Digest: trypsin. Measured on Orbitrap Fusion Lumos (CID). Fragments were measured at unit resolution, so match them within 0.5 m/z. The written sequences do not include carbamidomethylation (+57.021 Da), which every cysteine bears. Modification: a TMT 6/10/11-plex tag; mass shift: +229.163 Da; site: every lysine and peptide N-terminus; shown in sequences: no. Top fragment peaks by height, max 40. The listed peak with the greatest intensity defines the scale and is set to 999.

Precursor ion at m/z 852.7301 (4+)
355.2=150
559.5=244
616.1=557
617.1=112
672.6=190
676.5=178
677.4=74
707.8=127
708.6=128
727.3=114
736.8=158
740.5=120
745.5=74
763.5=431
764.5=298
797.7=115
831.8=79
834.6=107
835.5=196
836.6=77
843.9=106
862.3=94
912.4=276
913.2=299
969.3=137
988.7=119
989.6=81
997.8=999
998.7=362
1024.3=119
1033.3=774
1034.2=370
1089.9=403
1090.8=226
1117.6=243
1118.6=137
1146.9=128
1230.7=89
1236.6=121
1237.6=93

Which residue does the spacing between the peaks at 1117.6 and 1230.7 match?
Between the peaks lies a gap of 113.1, matching leucine or isoleucine (L/I), for which the residue mass is 113.1.

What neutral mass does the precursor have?
3406.891 Da; that is (m/z − 1.00728) times 4.

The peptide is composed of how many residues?
27 residues long.

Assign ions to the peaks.
y5 (559.5) | y11 (1236.6) | y12(2+) +K (797.7) | y13(2+) +E (862.3) | y14(2+) +T (912.4) | y15(2+) +L (969.3) | y16(2+) +G (997.8) | y17(2+) +A (1033.3) | y18(2+) +L (1089.9) | b4 (676.5) | b5 +S (763.5) | b8 +PEQ (1117.6) | b9 +I (1230.7) | b9(2+) (616.1) | b10(2+) +L (672.6) | y17-H2O(2+) (1024.3) | b5-H2O (745.5) | b14-H2O(2+) (834.6) | y16-H2O(2+) or b23(3+) (988.7) | b4 M+1 (677.4) | b8 M+1 (1118.6) | y11 M+1 (1237.6)

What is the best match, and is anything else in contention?
LGYLSPEQILAGLTEKPDDNHVILTGR
Probability correct: 99%

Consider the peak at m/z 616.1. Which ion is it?
m/z 616.1 is identified as b9(2+), representing the first 9 residues (LGYLSPEQI), charge 2+.

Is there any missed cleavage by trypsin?
None.

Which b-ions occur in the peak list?
b4, b5, b8, b9 and b10.